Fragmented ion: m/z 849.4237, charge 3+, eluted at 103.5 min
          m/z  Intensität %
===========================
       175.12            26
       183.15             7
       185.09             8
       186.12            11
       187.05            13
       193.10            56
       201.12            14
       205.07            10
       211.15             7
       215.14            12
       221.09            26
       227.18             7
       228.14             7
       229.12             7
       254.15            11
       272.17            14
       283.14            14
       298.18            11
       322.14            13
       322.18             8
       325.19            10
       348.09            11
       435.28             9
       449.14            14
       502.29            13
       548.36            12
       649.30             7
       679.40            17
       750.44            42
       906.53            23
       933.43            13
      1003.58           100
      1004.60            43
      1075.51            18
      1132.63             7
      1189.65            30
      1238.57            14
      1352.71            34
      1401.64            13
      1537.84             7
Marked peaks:
1003.58  y9
193.10  a2
750.44  y6
1352.71  y12
1189.65  y11
221.09  b2
175.12  y1
906.53  y8
679.40  y5
201.12  int DI-CO
449.14  int TCED
322.14  b3
502.29  y9^2
187.05  int TC-H2O
548.36  y4
186.12  int GK
348.09  int CED
254.15  int PGV
205.07  int TC
325.19  int PGVA
435.28  y3
227.18  int IL
1132.63  y10
228.14  int LN
229.12  int DI
1537.84  y14
Best candidate: GYTCEDILNGKYGEPGVAMLLFR, probability 99%
Modifications: none
Elemental formula: C114H176N28O34S2
Precursor error: +5.8 ppm
Share of listed intensity explained: 74%
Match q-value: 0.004
Taxon: Kuenenia stuttgartiensis
Order not shown by the fragments: G1-Y2, C4-N9, G10-K11, G16-V17, L21-F22

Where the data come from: Species in the dataset: Candidatus Kuenenia stuttgartensis and Candidatus Brocadia sapporoensis. Sample details: material: enrichment culture biomass. The digesting enzyme was trypsin. Data were collected with HCD fragmentation on Q Exactive.